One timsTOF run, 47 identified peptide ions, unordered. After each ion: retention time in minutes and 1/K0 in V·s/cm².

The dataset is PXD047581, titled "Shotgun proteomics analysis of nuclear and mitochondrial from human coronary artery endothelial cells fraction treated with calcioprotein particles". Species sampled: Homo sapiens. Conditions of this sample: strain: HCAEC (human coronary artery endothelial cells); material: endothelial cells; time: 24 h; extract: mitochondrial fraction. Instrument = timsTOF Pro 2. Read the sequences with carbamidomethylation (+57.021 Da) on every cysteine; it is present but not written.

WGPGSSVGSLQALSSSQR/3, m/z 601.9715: 31.9 min, 1/K0 0.855
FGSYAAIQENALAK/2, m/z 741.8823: 27.0 min, 1/K0 0.988
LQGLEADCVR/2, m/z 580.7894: 17.0 min, 1/K0 0.857
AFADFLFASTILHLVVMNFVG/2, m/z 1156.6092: 54.7 min, 1/K0 1.283
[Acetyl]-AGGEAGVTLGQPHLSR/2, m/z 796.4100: 24.8 min, 1/K0 1.080
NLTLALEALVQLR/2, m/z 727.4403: 51.8 min, 1/K0 1.065
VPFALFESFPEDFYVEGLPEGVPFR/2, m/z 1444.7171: 54.0 min, 1/K0 1.380
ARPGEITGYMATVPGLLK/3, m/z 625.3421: 39.2 min, 1/K0 0.864
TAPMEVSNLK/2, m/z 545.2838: 16.9 min, 1/K0 0.855
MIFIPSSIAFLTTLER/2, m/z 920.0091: 53.1 min, 1/K0 1.127
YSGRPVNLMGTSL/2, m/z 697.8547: 31.0 min, 1/K0 0.961
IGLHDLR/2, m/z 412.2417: 14.2 min, 1/K0 0.750
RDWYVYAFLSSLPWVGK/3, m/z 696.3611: 52.5 min, 1/K0 0.860
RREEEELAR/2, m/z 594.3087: 9.7 min, 1/K0 0.891
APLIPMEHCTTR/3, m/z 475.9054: 17.4 min, 1/K0 0.795
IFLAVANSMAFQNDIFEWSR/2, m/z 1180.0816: 52.1 min, 1/K0 1.286
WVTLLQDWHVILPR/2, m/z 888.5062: 50.3 min, 1/K0 1.180
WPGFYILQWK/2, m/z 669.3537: 50.6 min, 1/K0 0.943
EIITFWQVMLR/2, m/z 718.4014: 51.8 min, 1/K0 0.977
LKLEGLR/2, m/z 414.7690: 11.4 min, 1/K0 0.784
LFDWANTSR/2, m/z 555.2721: 28.2 min, 1/K0 0.858
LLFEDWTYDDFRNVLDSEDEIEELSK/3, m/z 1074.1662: 52.3 min, 1/K0 1.066
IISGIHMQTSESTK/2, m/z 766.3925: 14.8 min, 1/K0 1.011
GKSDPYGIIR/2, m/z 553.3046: 14.5 min, 1/K0 0.881
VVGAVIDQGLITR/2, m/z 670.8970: 31.8 min, 1/K0 0.961
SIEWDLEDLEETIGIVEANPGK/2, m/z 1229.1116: 52.8 min, 1/K0 1.288
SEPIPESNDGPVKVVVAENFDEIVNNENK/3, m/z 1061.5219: 42.6 min, 1/K0 1.044
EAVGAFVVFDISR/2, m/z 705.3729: 46.2 min, 1/K0 0.946
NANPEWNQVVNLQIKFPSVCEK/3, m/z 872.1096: 44.5 min, 1/K0 0.979
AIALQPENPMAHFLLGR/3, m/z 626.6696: 45.4 min, 1/K0 0.835
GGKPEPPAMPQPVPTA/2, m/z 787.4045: 24.9 min, 1/K0 1.000
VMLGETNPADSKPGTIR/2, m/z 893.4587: 18.5 min, 1/K0 1.107
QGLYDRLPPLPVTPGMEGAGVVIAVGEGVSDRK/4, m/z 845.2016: 48.3 min, 1/K0 1.077
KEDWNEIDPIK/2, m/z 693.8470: 25.0 min, 1/K0 0.931
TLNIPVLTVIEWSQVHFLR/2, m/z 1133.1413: 53.3 min, 1/K0 1.389
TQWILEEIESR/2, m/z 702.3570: 41.3 min, 1/K0 0.975
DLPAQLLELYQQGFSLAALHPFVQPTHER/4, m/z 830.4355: 53.0 min, 1/K0 1.014
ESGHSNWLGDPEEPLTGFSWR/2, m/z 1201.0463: 43.8 min, 1/K0 1.235
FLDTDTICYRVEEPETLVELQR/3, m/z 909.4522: 43.9 min, 1/K0 0.998
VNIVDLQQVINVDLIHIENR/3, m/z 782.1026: 51.2 min, 1/K0 1.016
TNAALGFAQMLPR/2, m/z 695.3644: 40.5 min, 1/K0 0.968
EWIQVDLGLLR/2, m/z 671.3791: 48.7 min, 1/K0 0.962
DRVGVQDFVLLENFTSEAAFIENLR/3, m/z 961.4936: 53.3 min, 1/K0 1.014
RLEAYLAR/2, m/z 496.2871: 13.0 min, 1/K0 0.851
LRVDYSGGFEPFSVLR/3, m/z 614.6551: 43.1 min, 1/K0 0.829
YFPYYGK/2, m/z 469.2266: 20.3 min, 1/K0 0.844
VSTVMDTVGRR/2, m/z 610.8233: 12.5 min, 1/K0 0.914